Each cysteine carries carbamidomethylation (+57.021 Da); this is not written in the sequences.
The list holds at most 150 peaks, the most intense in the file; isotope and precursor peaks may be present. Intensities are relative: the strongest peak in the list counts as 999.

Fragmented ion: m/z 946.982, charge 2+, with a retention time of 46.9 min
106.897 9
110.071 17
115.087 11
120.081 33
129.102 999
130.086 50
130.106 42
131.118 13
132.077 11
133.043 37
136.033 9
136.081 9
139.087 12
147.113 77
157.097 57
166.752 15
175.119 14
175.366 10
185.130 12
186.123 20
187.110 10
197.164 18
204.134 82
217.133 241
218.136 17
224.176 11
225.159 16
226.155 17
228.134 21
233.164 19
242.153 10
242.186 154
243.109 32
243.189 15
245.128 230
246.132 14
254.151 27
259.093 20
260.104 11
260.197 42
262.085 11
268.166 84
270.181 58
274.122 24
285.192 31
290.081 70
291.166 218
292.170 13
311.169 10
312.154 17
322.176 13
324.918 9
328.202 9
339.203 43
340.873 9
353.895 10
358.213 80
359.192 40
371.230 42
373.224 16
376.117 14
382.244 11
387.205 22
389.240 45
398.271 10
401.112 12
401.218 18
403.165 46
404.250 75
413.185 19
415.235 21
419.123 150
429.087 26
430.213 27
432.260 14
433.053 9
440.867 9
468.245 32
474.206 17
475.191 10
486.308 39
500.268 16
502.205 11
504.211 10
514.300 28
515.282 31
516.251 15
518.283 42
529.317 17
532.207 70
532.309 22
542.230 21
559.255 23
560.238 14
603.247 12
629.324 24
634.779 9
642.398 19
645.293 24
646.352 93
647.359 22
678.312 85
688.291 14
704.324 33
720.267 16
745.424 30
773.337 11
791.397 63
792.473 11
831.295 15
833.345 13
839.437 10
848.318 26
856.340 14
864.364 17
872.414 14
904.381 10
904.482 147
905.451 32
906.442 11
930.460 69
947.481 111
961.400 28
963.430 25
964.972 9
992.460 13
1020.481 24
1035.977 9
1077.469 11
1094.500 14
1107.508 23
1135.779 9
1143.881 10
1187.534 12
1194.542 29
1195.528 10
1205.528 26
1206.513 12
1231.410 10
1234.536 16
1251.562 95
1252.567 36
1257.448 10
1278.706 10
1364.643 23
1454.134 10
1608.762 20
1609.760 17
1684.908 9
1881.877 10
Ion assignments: 147.113 (y1), 204.134 (y2), 291.166 (y3), 404.250 (y4), 532.309 (y5), 646.352 (y6), 745.424 (y7), 905.451 (y8), 1020.481 (y9), 1107.508 (y10), 1194.542 (y11), 1251.562 (y12), 1364.643 (y13), 1608.762 (y15), 157.097 (b1), 285.192 (b2), 382.244 (b3), 529.317 (b4), 642.398 (b5), 130.086 (y1-NH3), 186.123 (y2-H2O), 187.110 (y2-NH3), 514.300 (y5-H2O), 515.282 (y5-NH3), 629.324 (y6-NH3), 1234.536 (y12-NH3), 268.166 (b2-NH3), 129.102 (a1), 217.133 (int. PF-CO), 226.155 (int. KP), 243.109 (int. NQ), 245.128 (int. PF), 260.104 (int. CV), 358.213 (int. PFL), 373.224 (int. KPF), 415.235 (int. PFLG), 486.308 (int. KPFL), 502.205 (int. CVNQ), 120.081 (F immonium), 133.043 (C(cam) immonium), 130.106 (a1 13C), 218.136 (int. PF-CO 13C), 246.132 (int. PF 13C), 292.170 (y3 13C), 647.359 (y6 13C), 1252.567 (y12 13C), 1609.760 (y15 13C)
Proposed sequence: [Carbamyl]-LKPFLGSSDCVNQISGK
Estimated confidence: near certain, 99%
Mods: carbamylation on the N-terminus
Molecular formula: C81H133N23O27S
Matched intensity: 55%
Bonds covered: 16 of 16
Residues whose order the peaks leave open: none

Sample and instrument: The biological source of the sample is Homo sapiens. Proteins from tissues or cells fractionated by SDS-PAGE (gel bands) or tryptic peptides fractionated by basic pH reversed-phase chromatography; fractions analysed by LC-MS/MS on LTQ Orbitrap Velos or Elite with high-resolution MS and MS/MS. Sample conditions: clinical group: histologically normal; time: adult; material: CD4+ T cells; extract: basic reversed-phase peptide fractionation; method: basic reversed-phase fractionation, LTQ Orbitrap Velos; fraction: 17. Digestion enzyme: trypsin. Frag. method: HCD.